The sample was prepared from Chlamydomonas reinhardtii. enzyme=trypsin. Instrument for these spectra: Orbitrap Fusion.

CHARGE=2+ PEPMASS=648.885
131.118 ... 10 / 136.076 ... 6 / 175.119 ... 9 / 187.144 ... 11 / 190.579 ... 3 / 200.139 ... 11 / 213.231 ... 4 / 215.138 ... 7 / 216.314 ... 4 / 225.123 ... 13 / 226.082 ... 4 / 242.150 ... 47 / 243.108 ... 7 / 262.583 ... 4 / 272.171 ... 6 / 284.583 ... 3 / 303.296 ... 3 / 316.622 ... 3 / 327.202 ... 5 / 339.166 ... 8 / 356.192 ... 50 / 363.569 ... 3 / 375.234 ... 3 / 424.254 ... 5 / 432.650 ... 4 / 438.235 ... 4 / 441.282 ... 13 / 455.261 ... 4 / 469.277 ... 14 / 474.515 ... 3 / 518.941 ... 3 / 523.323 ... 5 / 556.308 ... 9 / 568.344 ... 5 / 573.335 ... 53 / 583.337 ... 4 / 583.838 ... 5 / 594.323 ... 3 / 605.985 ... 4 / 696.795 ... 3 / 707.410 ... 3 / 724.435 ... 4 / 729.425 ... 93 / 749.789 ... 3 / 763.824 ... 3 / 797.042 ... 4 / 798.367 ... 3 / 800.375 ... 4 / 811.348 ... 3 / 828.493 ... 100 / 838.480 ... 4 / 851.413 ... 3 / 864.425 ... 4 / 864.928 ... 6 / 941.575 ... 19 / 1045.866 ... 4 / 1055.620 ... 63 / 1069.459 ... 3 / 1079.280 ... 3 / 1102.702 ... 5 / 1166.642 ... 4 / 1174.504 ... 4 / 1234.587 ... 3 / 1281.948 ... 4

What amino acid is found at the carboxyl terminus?
R (arginine).

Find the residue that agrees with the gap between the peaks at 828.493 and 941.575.
A gap of 113.082 fits leucine or isoleucine (L/I), residue mass 113.084.

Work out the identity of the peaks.
| m/z | ion |
|---|---|
| 175.119 | y1+ |
| 375.234 | y3+ |
| 573.335 | y5+ |
| 729.425 | y7+ |
| 828.493 | y8+ |
| 941.575 | y9+ |
| 1055.620 | y10+ |
| 242.150 | b2+ |
| 356.192 | b3+ |
| 469.277 | b4+ |
| 568.344 | b5+ |
| 724.435 | b7+ |
| 556.308 | y5-NH3+ |
| 1166.642 | y11-NH3+ |
| 583.337 | y11-H2O++ |
| 225.123 | b2-NH3+ |
| 339.166 | b3-NH3+ |
| 707.410 | b7-NH3+ |
| 441.282 | a4+ |
| 243.108 | internal QN |
| 327.202 | internal NIV |
| 455.261 | internal QNIV |
| 583.838 | y11-H2O++ M+1 |

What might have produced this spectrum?
#1 LQNIVGVPTSIR	almost certain, 99%

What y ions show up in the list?
y1, y3, y5, y7, y8, y9 and y10.

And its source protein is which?
ribose-5-phosphate isomerase (CHLRE_03g187450v5, A8IRQ1), residues 78 to 89.

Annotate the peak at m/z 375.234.
The ion at m/z 375.234 is y3+, corresponding to the last 3 residues (SIR), charge 1+.

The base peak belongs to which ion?
The ion at m/z 828.493 is y8+, corresponding to the last 8 residues (VGVPTSIR), charge 1+.